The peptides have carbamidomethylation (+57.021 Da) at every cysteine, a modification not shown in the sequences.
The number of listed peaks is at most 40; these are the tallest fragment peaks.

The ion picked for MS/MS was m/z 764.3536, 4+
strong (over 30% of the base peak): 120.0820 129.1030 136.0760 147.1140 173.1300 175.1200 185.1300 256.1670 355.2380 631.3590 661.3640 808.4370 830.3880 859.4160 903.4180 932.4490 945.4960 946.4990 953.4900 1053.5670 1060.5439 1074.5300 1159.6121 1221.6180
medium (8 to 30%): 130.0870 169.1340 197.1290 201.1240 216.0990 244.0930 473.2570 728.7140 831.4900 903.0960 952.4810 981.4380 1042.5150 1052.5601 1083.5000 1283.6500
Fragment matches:
  120.0820 imm F
  136.0760 imm Y
  173.1300 a2
  175.1200 y1
  201.1240 b2
  473.2570 y8(2+)
  661.3640 y6
  808.4370 y7
  903.0960 y23(3+)
  932.4490 y16(2+)
  945.4960 y8
  946.4990 y8 iso1
  981.4380 y17-17(2+)
  1074.5300 y9
  1221.6180 y10
Putative peptide: ISM[Oxidation]PAHLM[Oxidation]YDGQDDNLFEHFSTVAQR (high, 90%)
Monoisotopic mass: 3053.3648 Da
Error: +6.7 ppm
Bond coverage: 9 of 25
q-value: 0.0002
Precursor neutral mass: 3053.385 Da

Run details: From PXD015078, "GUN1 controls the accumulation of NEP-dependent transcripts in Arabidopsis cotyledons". The sample was prepared from Arabidopsis thaliana. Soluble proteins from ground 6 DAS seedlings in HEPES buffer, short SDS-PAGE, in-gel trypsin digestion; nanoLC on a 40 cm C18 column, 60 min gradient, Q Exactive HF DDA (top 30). Cleavage enzyme: trypsin.